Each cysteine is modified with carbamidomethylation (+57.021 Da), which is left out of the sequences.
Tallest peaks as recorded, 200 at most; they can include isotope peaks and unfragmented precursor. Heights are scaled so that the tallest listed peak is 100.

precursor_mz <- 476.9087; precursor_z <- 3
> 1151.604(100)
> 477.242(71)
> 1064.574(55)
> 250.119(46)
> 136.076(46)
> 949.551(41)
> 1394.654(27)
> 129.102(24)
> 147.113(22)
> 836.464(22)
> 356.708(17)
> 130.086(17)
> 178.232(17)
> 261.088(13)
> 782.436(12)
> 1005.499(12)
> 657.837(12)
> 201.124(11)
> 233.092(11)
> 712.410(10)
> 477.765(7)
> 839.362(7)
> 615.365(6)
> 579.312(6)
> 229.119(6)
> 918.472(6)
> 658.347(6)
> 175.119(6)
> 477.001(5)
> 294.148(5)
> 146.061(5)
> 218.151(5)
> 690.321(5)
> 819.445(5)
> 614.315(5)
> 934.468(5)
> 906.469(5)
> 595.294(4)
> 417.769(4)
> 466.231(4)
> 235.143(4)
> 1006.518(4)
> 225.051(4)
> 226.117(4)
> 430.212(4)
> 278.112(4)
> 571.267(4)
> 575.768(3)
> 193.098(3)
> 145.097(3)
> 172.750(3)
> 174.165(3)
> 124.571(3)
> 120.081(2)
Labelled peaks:
147.113	y1
218.151	y2
579.312	y5
836.464	y7
949.551	y8
1064.574	y9
1151.604	y10
657.837	y11++
278.112	b2
129.102	y1-H2O
130.086	y1-NH3
201.124	y2-NH3
819.445	y7-NH3
261.088	b2-NH3
250.119	a2
229.119	DL internal
136.076	immonium Y
Candidates:
- NYSDLTRPTYAK (confidence 0.99)
PTMs: none; Formula: C63H97N17O21; Cleavages seen: 8 of 11; Protein match: Metaxin-1 isoform X1 (LOC113503601, A0A7E5WMU3); Protein positions: 116-127; Organism: Trichoplusia ni; Precursor neutral mass: 1427.704 Da; Order taken from the database: T6-R7, P8-Y10

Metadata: Species listed for the study: Spodoptera frugiperda and Trichoplusia ni. Recorded for this sample: strain: High Five; material: cells; extract: tryptic peptides, high pH reversed-phase prefractionated; method: MaxQuant Andromeda peak list, HCD FTMS. Protease: trypsin. Where isotope peaks gave a fragment's charge, it was converted to its singly charged m/z.